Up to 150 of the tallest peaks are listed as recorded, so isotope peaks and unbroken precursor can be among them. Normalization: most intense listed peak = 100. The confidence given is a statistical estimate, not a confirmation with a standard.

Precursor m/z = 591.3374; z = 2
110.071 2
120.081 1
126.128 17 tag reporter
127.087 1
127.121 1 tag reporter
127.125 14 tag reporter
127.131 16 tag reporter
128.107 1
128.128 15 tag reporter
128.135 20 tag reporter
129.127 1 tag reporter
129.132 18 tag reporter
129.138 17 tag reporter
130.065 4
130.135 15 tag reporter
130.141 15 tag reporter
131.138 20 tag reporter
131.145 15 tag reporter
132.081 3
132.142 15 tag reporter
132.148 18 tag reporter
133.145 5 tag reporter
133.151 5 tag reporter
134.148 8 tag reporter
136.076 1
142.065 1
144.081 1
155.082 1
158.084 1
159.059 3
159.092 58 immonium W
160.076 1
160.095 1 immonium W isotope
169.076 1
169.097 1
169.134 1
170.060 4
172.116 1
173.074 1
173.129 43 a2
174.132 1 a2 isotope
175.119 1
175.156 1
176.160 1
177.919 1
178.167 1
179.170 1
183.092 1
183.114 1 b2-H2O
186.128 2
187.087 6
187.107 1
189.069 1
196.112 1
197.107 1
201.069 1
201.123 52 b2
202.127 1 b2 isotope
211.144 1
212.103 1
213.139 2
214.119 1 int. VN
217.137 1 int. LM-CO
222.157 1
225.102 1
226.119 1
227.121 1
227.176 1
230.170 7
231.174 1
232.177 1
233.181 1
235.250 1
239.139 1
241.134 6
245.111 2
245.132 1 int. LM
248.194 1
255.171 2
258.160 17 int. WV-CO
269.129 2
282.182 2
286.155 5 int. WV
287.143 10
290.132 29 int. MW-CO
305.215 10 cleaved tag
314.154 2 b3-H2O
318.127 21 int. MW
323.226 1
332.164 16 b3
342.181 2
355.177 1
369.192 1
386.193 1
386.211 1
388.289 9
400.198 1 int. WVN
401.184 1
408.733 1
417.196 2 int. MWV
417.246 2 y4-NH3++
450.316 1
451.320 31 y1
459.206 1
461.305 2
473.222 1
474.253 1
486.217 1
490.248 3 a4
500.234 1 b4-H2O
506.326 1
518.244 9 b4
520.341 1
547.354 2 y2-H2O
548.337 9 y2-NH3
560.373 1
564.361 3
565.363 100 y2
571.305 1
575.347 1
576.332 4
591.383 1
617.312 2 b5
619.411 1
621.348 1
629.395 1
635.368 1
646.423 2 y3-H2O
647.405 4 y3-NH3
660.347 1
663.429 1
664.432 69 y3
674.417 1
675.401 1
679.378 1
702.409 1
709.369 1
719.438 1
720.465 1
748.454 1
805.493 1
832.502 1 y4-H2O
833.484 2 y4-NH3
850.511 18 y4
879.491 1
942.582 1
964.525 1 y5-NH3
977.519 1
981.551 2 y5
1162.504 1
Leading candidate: SLMWVNK(+304.21) 98%
Modified residues: a TMTpro tag on K7
Calculated mass: 1180.6599 Da
Neutral mass: 1180.660 Da
Residues whose order the peaks leave open: S1-L2

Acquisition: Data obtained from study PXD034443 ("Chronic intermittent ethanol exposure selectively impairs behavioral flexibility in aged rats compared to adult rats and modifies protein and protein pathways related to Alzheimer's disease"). Organism of origin: Rattus norvegicus. Experimental condition: material: hippocampus; time: young adult (8 weeks old at start); tmt mix: ethanol gavage and water gavage rats; fraction: 9. For digestion, trypsin was used. For these measurements the instrument was Q Exactive HF.